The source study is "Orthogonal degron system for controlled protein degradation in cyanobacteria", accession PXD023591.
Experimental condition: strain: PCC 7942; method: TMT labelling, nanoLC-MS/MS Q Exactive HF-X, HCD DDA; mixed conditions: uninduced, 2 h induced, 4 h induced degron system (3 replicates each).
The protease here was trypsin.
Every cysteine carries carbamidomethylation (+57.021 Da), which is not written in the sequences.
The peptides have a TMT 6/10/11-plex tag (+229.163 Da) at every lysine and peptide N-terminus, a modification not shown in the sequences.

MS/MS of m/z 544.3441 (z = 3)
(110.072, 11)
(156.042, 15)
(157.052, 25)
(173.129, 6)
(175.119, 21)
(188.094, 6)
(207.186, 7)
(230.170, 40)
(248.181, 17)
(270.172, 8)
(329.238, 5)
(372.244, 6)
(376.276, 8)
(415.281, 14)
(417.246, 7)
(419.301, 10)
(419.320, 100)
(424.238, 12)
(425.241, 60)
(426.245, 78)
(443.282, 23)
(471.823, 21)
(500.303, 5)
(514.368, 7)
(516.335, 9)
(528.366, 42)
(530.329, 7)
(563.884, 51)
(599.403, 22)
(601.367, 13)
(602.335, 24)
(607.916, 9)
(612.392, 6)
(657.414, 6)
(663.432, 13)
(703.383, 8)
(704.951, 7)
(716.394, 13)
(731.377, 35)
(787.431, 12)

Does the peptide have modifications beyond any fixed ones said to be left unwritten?
None.

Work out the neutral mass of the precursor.
1630.010 Da, calculated as (m/z − 1.00728) × 3.

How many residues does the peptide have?
Residue count: 11.

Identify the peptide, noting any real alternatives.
{"LKELLAAQTVS": 0.99}

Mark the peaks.
- 415.281: b3++
- 471.823: b4++
- 528.366: b5++
- 563.884: b6++
- 599.403: b7++
- 663.432: b8++
- 704.951: b9-H2O++
- 230.170: whole tag